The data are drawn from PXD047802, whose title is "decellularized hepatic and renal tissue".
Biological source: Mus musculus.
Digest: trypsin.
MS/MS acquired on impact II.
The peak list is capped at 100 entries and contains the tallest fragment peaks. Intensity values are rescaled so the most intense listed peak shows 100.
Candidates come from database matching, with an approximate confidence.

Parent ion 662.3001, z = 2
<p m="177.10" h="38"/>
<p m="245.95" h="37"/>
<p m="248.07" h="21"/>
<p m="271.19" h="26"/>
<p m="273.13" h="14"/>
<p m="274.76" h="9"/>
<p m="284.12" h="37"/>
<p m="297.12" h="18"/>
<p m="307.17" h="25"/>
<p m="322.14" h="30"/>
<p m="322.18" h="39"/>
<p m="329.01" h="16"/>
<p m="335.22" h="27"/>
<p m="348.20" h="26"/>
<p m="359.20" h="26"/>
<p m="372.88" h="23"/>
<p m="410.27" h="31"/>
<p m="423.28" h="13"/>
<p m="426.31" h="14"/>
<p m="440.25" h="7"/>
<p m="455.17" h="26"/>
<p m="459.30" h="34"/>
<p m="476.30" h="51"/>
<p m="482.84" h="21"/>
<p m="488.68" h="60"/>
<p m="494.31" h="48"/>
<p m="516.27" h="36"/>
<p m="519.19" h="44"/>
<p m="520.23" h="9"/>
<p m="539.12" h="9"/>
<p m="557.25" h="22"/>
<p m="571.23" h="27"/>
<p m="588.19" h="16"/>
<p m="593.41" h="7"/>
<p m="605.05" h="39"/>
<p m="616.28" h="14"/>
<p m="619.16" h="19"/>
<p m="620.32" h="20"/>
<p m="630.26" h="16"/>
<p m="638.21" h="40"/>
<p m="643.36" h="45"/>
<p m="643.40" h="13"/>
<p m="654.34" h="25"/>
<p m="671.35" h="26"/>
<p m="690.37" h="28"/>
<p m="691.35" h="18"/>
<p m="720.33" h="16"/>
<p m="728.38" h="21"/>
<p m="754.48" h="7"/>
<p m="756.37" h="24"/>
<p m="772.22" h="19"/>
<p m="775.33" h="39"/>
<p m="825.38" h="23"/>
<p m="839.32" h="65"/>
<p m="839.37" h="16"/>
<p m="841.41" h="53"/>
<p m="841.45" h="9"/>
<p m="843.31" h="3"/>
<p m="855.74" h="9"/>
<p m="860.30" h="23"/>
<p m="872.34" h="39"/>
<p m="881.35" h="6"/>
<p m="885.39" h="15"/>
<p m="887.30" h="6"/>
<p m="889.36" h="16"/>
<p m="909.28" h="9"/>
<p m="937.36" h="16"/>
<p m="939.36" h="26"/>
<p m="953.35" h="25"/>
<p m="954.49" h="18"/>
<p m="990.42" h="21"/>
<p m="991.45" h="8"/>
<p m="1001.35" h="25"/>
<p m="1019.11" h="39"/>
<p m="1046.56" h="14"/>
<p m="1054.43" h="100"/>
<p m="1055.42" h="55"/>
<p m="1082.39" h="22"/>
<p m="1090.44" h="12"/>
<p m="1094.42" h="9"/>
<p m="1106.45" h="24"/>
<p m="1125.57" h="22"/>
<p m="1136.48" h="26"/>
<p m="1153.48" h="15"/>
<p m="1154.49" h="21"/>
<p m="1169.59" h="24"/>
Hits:
1. GIVTNWDDM(ox)EK (0.45)
Measured neutral mass: 1322.586 Da
Matched peaks:
- y6, 839.32
- y7, 953.35
- y8, 1054.43
- y9, 1153.48
- b6, 671.35
- y6-CH4SO, 775.33
- y7-CH4SO, 889.36
- y8-CH4SO, 990.42
- y8-NH3^2, 519.19
- y9 iso1, 1154.49